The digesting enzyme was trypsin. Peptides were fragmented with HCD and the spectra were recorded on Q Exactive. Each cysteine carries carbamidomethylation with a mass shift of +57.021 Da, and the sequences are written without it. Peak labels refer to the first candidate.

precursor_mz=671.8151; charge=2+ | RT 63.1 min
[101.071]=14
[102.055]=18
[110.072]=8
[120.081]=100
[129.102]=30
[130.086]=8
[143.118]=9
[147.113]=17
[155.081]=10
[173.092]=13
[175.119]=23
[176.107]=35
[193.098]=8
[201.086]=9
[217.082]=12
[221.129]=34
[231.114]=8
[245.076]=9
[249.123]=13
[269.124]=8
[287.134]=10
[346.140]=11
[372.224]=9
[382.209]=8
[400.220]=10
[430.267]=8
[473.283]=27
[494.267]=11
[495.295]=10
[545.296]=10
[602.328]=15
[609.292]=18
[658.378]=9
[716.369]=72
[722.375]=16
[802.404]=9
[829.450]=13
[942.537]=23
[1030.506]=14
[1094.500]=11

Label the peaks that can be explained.
120.081 -> imm F, 221.129 -> a2+, 129.102 -> y1-H2O+, 102.055 -> imm E, 609.292 -> y5+, 147.113 -> y1+, 722.375 -> y6+, 101.071 -> imm Q, 1030.506 -> y9-CH4SO+, 249.123 -> b2+, 1094.500 -> y9+, 346.140 -> b3-H2O+, 494.267 -> y4+, 545.296 -> y5-CH4SO+, 658.378 -> y6-CH4SO+, 430.267 -> y4-CH4SO+, 231.114 -> b2-H2O+, 130.086 -> y1-NH3+

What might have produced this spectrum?
FTDEQLDSM(ox)LK
Confidence: 0.99

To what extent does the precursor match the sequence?
The calculated m/z is 671.8134, so the error is +2.5 ppm.

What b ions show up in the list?
b2.

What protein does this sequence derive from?
RNA polymerase Rpb4/RPC9 core domain-containing protein (D9Q98_008858, A0A9D4TIW9), residues 118 to 128.